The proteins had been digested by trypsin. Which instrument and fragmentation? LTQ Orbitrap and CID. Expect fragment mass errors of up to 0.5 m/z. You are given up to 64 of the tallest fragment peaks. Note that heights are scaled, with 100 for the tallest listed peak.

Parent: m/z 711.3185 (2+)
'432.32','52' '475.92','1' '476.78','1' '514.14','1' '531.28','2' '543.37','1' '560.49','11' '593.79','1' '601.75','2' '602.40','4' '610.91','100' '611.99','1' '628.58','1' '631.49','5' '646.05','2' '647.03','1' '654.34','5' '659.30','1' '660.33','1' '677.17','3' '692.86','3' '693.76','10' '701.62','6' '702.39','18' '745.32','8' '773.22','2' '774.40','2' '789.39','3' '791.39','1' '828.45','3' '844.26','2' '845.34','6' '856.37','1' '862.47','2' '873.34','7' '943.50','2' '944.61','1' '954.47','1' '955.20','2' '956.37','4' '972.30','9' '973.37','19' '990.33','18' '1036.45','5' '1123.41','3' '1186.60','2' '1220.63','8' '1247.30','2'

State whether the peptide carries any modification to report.
Yes, as follows: carbamidomethylation on C11.

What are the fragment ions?
610.91: y10^2; 432.32: y3; 973.37: b9-17; 702.39: prec-18^2; 990.33: b9; 560.49: y4; 972.30: b9-18; 745.32: y6; 1220.63: y10; 873.34: y7; 845.34: b8-17; 654.34: y11^2; 1036.45: y8; 631.49: y5; 1123.41: y9; 677.17: b6; 862.47: b8

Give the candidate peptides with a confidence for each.
NSPSYQNAQPC[+57.0215]R, firm